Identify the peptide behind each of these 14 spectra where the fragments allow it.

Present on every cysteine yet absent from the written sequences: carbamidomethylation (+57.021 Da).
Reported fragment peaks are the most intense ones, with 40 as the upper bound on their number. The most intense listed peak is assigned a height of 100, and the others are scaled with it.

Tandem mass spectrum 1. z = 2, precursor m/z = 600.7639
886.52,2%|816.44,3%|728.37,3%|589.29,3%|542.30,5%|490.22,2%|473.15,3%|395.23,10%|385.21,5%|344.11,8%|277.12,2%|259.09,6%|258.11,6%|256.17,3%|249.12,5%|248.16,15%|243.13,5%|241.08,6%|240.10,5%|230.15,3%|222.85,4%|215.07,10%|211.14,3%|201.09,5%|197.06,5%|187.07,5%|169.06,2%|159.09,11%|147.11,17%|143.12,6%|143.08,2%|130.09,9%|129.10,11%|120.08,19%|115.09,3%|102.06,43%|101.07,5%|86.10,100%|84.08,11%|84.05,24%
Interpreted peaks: 147.11: y1, 248.16: y2, 395.23: y3, 542.30: y4, 728.37: y5, 215.07: b2, 344.11: b3, 473.15: b4, 129.10: y1-H2O, 130.09: y1-NH3, 230.15: y2-H2O, 197.06: b2-H2O, 187.07: a2, 84.05: imm. E-H2O, 84.08: imm. K-NH3, 102.06: imm. E, 120.08: imm. F, 159.09: imm. W
First choice: (fo)-DAEEWFFTK, 85%
Modified residues: formylation on the N-terminus
Molecular formula: C57H73N11O18
From protein: Keratin, type I cytoskeletal 14 (KRT14, P02533)
Organism: Homo sapiens

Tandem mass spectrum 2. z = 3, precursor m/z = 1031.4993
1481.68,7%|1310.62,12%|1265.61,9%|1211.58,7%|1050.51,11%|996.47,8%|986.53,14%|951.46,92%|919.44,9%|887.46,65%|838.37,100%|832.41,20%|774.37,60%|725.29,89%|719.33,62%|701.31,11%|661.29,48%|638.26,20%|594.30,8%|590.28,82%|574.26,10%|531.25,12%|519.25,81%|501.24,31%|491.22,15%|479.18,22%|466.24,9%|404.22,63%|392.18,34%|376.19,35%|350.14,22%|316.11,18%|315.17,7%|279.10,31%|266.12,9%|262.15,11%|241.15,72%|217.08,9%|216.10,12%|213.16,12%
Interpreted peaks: 262.15: y2, 376.19: y3, 491.22: y4, 638.26: y5, 725.29: y6, 838.37: y7, 951.46: y8, 1265.61: y11, 1481.68: y13, 241.15: b2, 404.22: b3, 519.25: b4, 590.28: b5, 719.33: b6, 832.41: b7, 919.44: b8, 574.26: y5-CH4SO, 661.29: y6-CH4SO, 774.37: y7-CH4SO, 887.46: y8-CH4SO, 986.53: y9-CH4SO, 501.24: b4-H2O, 701.31: b6-H2O, 213.16: a2, 216.10: internal-SQ, 217.08: internal-TD, 266.12: internal-HQ, 279.10: internal-YD, 315.17: internal-QSV, 316.11: internal-DAE, 350.14: internal-YDA, 392.18: internal-LYD, 466.24: internal-SQIH, 479.18: internal-YDAE
First choice: (fo)-VLYDAEISQIHQSVTDTNVILSM(ox)DNSR, 90%
Modified residues: formylation on the N-terminus and oxidation on M23
Molecular formula: C130H210N36O49S
From protein: Keratin, type II cytoskeletal 2 epidermal (KRT2, P35908)
Organism: Homo sapiens

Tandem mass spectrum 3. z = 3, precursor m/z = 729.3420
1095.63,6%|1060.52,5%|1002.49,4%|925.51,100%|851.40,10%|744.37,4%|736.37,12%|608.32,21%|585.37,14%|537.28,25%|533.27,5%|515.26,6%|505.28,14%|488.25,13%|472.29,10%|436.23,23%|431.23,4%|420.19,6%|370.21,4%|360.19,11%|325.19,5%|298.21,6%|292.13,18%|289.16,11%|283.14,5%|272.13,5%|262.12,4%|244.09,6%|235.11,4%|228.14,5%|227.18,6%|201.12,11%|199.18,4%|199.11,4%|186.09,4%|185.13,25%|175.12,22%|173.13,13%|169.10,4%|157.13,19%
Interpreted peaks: 175.12: y1, 289.16: y2, 436.23: y3, 537.28: y4, 608.32: y5, 736.37: y6, 851.40: y7, 185.13: b2, 272.13: y2-NH3, 325.19: b4-H2O, 744.37: b8-H2O, 157.13: a2, 420.19: internal-SANF
First choice: IAASANFSLESDQDQATFNR picked at isotope +1, 85%
Modified residues: none
Molecular formula: C92H141N27O35
From protein: Uncharacterized protein (SMACR_00267, A0A8S9A4Y6)
Organism: Sordaria macrospora

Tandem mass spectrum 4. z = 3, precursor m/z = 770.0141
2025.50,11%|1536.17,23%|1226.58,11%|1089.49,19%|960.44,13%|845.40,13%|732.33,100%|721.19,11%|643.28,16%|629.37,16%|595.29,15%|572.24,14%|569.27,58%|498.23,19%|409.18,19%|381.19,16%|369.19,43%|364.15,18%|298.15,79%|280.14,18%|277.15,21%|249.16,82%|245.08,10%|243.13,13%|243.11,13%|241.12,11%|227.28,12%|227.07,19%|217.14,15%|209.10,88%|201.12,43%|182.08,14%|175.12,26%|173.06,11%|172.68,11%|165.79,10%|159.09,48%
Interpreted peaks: 298.15: y3, 369.19: y4, 498.23: y5, 569.27: y6, 732.33: y7, 845.40: y8, 960.44: y9, 1089.49: y10, 277.15: b2, 280.14: y3-H2O, 249.16: a2, 173.06: internal-DG, 209.10: internal-AH, 227.07: internal-ED-H2O, 243.13: internal-IE, 245.08: internal-ED, 364.15: internal-YAE, 409.18: internal-AEAH
First choice: YIENDVEADGLEDLYAEAHAA, 90%
Modified residues: none
Molecular formula: C100H146N24O39
From protein: Large ribosomal subunit protein uL18 C-terminal eukaryotes domain-containing protein (SMACR_05557, A0A8S8ZYM3)
Organism: Sordaria macrospora

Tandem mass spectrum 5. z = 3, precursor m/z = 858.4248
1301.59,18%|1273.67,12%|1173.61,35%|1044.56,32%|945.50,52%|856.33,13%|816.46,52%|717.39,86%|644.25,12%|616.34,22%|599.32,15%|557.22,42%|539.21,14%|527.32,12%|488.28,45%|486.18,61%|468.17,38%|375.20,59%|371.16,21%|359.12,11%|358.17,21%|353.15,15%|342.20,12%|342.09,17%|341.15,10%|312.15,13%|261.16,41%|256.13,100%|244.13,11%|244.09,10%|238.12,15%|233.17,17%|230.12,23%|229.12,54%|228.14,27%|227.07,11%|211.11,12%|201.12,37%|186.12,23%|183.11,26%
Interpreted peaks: 261.16: y2, 375.20: y3, 488.28: y4, 616.34: y5, 717.39: y6, 816.46: y7, 945.50: y8, 1044.56: y9, 1173.61: y10, 256.13: b2, 371.16: b3, 486.18: b4, 557.22: b5, 644.25: b6, 1301.59: b12, 244.13: y2-NH3, 358.17: y3-NH3, 599.32: y5-NH3, 238.12: b2-H2O, 353.15: b3-H2O, 468.17: b4-H2O, 539.21: b5-H2O, 856.33: b8-H2O, 228.14: a2, 183.11: internal-VT-H2O, 186.12: internal-GK, 201.12: internal-VT, 211.11: internal-VE-H2O, 229.12: internal-VE, 230.12: internal-TQ, 244.09: internal-QD, 342.20: internal-IVE, 359.12: internal-QDD
First choice: (fo)-VQDDASTEEGKIVEVEVTQLNNK, 85%
Modified residues: formylation on the N-terminus
Molecular formula: C107H177N29O44
From protein: Uncharacterized protein (SMACR_01282, A0A8S8ZXI4)
Organism: Sordaria macrospora

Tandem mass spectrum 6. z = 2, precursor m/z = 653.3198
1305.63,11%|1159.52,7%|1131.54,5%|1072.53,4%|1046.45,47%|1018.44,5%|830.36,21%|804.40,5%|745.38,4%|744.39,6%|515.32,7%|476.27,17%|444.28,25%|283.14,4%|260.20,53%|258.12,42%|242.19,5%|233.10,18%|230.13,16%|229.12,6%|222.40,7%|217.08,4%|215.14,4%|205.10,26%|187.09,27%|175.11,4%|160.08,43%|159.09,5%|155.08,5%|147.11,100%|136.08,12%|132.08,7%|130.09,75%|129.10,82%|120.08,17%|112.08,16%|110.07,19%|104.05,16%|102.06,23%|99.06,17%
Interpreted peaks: 147.11: y1, 260.20: y2, 476.27: y4, 830.36: b7, 1046.45: b9, 1159.52: b10, 129.10: y1-H2O, 130.09: y1-NH3, 242.19: y2-H2O, 1305.63: p, 102.06: imm. E
First choice: (fo)-SDQSRLDSELK, 30%

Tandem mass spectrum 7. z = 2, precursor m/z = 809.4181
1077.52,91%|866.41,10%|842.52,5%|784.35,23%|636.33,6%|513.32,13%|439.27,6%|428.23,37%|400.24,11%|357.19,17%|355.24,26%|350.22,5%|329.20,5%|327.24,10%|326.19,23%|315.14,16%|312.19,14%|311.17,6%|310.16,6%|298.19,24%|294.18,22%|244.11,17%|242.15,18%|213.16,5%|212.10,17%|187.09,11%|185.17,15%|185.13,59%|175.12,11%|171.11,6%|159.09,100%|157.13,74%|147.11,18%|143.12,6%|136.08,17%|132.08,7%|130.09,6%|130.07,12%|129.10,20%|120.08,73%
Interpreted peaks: 147.11: y1, 294.18: y2, 636.33: y5, 866.41: y7, 1077.52: y9, 185.13: b2, 355.24: b4, 129.10: y1-H2O, 130.09: y1-NH3, 157.13: a2, 327.24: a4, 143.12: internal-LG-CO, 171.11: internal-LG, 212.10: internal-PN, 244.11: internal-GW, 357.19: internal-LGW, 120.08: imm. F, 159.09: imm. W
First choice: AILGWPNTENLDFK, 99%
Modified residues: none
Molecular formula: C75H112N18O22
From protein: Valine--tRNA ligase, mitochondrial (SMACR_05409, A0A8S8ZMW2)
Organism: Sordaria macrospora

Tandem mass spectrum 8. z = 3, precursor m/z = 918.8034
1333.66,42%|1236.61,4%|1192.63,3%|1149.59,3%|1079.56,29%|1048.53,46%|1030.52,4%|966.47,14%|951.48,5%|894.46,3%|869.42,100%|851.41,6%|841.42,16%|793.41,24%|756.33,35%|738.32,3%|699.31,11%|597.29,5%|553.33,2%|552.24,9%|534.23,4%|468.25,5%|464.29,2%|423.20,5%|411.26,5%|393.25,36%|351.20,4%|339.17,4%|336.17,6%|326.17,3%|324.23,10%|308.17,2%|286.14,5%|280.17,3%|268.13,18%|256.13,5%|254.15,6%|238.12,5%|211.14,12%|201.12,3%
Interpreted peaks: 468.25: y4, 597.29: y5, 793.41: y7, 894.46: y8, 951.48: y9, 1048.53: y10, 1149.59: y11, 1236.61: y12, 1333.66: y13, 336.17: b3, 423.20: b4, 552.24: b5, 699.31: b6, 756.33: b7, 869.42: b8, 966.47: b9, 1079.56: b10, 1192.63: b11, 1030.52: y10-H2O, 534.23: b5-H2O, 738.32: b7-H2O, 851.41: b8-H2O, 308.17: a3, 841.42: a8, 201.12: internal-LS, 211.14: internal-LP, 238.12: internal-APS-H2O, 256.13: internal-APS, 268.13: internal-PST-H2O, 286.14: internal-PST, 324.23: internal-LPI, 326.17: internal-PVE, 411.26: internal-PILS, 553.33: internal-PILSAA
First choice: (fo)-LGHSEFGLPILSAAPSTPGTPVESSFK, 90%
Modified residues: formylation on the N-terminus
Molecular formula: C125H192N30O40
From protein: Biotin carboxylase (SMACR_09567, A0A8S8ZG96)
Organism: Sordaria macrospora

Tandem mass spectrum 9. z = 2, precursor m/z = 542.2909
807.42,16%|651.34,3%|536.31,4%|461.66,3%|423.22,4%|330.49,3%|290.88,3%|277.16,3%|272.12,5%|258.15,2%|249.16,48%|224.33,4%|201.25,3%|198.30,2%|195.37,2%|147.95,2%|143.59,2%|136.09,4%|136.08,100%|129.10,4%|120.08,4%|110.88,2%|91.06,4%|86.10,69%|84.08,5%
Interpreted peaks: 536.31: y4, 651.34: y5, 807.42: y7, 277.16: b2, 129.10: y1-H2O, 258.15: y2-H2O, 249.16: a2, 272.12: internal-GVD, 84.08: imm. K-NH3, 86.10: imm. L/I, 120.08: imm. F, 136.08: imm. Y
First choice: YLGVDLFT(fo)K, 65%

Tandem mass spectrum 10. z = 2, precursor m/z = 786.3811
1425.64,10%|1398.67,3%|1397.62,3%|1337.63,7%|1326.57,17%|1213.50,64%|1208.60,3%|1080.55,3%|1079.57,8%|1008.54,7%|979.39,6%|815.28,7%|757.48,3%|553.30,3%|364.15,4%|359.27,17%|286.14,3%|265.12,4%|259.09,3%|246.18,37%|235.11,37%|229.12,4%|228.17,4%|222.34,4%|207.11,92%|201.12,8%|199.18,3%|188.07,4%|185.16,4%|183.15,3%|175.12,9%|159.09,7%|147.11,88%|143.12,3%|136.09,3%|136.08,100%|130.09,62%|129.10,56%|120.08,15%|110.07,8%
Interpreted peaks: 147.11: y1, 246.18: y2, 359.27: y3, 553.30: y5, 1008.54: y9, 1079.57: y10, 1208.60: y11, 235.11: b2, 364.15: b3, 1213.50: b11, 1326.57: b12, 1425.64: b13, 129.10: y1-H2O, 130.09: y1-NH3, 228.17: y2-H2O, 207.11: a2, 201.12: internal-DL-CO, 229.12: internal-DL, 259.09: internal-EE, 136.08: imm. Y
First choice: AYEEANDLLGDIVK and a sodium ion in place of a proton (+21.982 Da), position not fixed by the fragments, 90%
From protein: Pyruvate carboxylase (SMACR_05967, A0A8S8ZUM7)
Organism: Sordaria macrospora

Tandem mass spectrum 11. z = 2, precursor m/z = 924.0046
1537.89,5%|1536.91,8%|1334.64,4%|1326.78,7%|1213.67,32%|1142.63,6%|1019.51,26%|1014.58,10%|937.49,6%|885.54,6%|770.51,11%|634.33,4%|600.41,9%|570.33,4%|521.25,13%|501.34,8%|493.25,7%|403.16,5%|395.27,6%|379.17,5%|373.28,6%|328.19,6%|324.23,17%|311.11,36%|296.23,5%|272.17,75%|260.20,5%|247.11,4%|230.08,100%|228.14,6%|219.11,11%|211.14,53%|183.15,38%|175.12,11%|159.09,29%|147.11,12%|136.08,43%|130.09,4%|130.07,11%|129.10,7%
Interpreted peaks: 147.11: y1, 260.20: y2, 373.28: y3, 501.34: y4, 600.41: y5, 770.51: y7, 885.54: y8, 1014.58: y9, 1142.63: y10, 1213.67: y11, 1326.78: y12, 1536.91: y14, 311.11: b2, 521.25: b4, 634.33: b5, 129.10: y1-H2O, 130.09: y1-NH3, 247.11: b2-CH4SO, 570.33: b5-CH4SO, 493.25: a4, 324.23: internal-PLI, 395.27: internal-PLIA, 136.08: imm. Y
First choice: YM(ox)PLIAQEDGIVQLIK, 99%
Modified residues: oxidation on M2
Molecular formula: C84H139N19O25S
From protein: Biotin carboxylase (SMACR_09567, A0A8S8ZG96)
Organism: Sordaria macrospora

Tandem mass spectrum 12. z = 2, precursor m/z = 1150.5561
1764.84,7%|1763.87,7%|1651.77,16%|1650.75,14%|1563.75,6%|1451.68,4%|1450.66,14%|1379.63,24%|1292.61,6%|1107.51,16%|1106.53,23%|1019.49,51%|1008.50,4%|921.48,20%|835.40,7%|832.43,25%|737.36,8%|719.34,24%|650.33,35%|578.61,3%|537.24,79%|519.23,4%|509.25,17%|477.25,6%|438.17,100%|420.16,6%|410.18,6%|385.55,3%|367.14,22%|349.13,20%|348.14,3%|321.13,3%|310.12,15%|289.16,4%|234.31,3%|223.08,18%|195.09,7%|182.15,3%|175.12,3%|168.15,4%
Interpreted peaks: 175.12: y1, 289.16: y3, 477.25: y5, 835.40: y8, 1019.49: y10, 1106.53: y11, 1292.61: y12, 1379.63: y13, 1450.66: y14, 1563.75: y15, 1763.87: y17, 223.08: b2, 310.12: b3, 367.14: b4, 438.17: b5, 537.24: b6, 650.33: b7, 737.36: b8, 921.48: b10, 1008.50: b11, 349.13: b4-H2O, 420.16: b5-H2O, 519.23: b6-H2O, 719.34: b8-H2O, 832.43: b9-H2O, 195.09: a2, 410.18: a5, 509.25: a6
First choice: (fo)-GHSGAVLSLASWSPSPNFSTGGR, 90%
Modified residues: formylation on the N-terminus
Molecular formula: C100H150N30O33
From protein: PRO11 (pro11, A0A8S8ZGG8)
Organism: Sordaria macrospora

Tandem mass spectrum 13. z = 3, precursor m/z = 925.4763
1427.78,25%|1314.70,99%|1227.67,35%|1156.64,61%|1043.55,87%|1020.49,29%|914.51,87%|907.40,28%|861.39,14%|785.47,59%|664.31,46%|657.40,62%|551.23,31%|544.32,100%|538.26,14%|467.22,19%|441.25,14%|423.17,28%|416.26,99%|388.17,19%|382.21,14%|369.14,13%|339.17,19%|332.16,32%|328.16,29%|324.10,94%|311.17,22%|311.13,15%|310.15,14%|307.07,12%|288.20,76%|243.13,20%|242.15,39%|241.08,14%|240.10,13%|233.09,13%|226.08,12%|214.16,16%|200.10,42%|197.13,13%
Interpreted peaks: 288.20: y2, 416.26: y3, 544.32: y4, 657.40: y5, 785.47: y6, 914.51: y7, 1043.55: y8, 1156.64: y9, 1227.67: y10, 1314.70: y11, 1427.78: y12, 324.10: b2, 423.17: b3, 551.23: b4, 664.31: b5, 907.40: b7, 1020.49: b8, 200.10: internal-QA, 214.16: internal-QL-CO, 242.15: internal-QL, 243.13: internal-LE, 328.16: internal-QAQ, 388.17: internal-CVQ, 441.25: internal-QIQA
First choice: YCVQLS(fo)QIQAQISALEEQLQQIR, 85%
Modified residues: formylation on S6
Molecular formula: C119H196N34O40S
From protein: Keratin, type I cytoskeletal 10 (KRT10, P13645)
Organism: Homo sapiens

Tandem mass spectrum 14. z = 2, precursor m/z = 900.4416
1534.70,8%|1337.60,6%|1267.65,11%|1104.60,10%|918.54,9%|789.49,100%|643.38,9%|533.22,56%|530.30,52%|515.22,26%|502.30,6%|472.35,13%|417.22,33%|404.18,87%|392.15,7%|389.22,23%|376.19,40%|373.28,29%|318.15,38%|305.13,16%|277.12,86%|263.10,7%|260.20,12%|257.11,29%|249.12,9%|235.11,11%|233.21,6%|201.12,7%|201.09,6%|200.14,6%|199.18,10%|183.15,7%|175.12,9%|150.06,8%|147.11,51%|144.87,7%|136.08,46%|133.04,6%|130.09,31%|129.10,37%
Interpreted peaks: 147.11: y1, 260.20: y2, 373.28: y3, 472.35: y4, 789.49: y7, 918.54: y8, 1104.60: y10, 1267.65: y11, 257.11: b2, 404.18: b3, 533.22: b4, 129.10: y1-H2O, 130.09: y1-NH3, 515.22: b4-H2O, 376.19: a3, 201.09: internal-AE, 235.11: internal-DF-CO, 249.12: internal-FE-CO, 263.10: internal-DF, 277.12: internal-FE, 318.15: internal-PGY, 392.15: internal-DFE, 417.22: internal-PGYV, 530.30: internal-PGYVL, 643.38: internal-PGYVLI, 136.08: imm. Y
First choice: (fo)-IDFEYDAEPGYVLIK, 90%
Modified residues: formylation on the N-terminus
Molecular formula: C85H122N16O27
From protein: Uncharacterized protein (SMACR_00479, A0A8S8ZZG3)
Organism: Sordaria macrospora

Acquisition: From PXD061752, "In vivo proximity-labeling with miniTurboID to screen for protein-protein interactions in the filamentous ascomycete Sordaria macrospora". Material from Sordaria macrospora was analysed. Proximity labeling (BioID) with a smaller miniTurboID biotin ligase was tested in the filamentous fungus Sordaria macrospora, using the STRIPAK interactor SCI1 as bait. Strains expressing SCI1-TurboID, SCI1-miniTurboID (complementing a sci1 deletion) or free TurboID (control) were grown in three biological replicates, and biotinylated proteins were enriched and identified by label-free LC-MS. The proteins underwent trypsin digestion. The instrument in this experiment was Q Exactive HF. These are deconvoluted peaks, so an ion of higher charge, the precursor included, can appear at its 1+ m/z.